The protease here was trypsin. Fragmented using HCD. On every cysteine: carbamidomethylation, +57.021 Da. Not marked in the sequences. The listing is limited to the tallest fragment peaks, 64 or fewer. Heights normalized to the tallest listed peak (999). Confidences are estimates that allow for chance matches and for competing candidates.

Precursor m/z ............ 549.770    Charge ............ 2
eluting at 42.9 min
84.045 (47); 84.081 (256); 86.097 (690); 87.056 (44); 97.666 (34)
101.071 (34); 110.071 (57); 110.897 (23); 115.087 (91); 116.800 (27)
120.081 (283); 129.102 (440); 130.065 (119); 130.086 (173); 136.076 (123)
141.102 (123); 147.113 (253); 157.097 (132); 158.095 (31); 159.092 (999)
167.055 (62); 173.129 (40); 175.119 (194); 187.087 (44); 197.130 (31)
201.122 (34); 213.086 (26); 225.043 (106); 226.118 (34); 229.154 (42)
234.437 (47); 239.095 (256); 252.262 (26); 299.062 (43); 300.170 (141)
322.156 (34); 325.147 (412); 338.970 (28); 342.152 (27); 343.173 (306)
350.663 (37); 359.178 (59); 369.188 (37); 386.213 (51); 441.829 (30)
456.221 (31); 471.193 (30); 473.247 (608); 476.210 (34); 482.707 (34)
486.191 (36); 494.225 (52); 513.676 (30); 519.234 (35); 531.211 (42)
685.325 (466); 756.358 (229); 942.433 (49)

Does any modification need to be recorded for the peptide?
Yes, list carbamylation on the N-terminus.

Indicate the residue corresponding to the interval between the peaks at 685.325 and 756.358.
The observed gap, 71.033, agrees with the residue mass of alanine (A), 71.037.

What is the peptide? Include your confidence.
(+43.01)-LWAPDSPNR [very high]

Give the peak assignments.
159.09 immonium W
86.10 immonium L/I
473.25 y4
685.33 y6
129.10 a1
343.17 b2
756.36 y7
175.12 y1
157.10 b1
386.21 y3
942.43 y8
87.06 immonium N
369.19 y3-NH3
158.10 y1-NH3
456.22 y4-NH3
213.09 int. PD

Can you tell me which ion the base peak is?
The peak at m/z 159.092 is assigned to immonium W, which represents the immonium ion of tryptophan.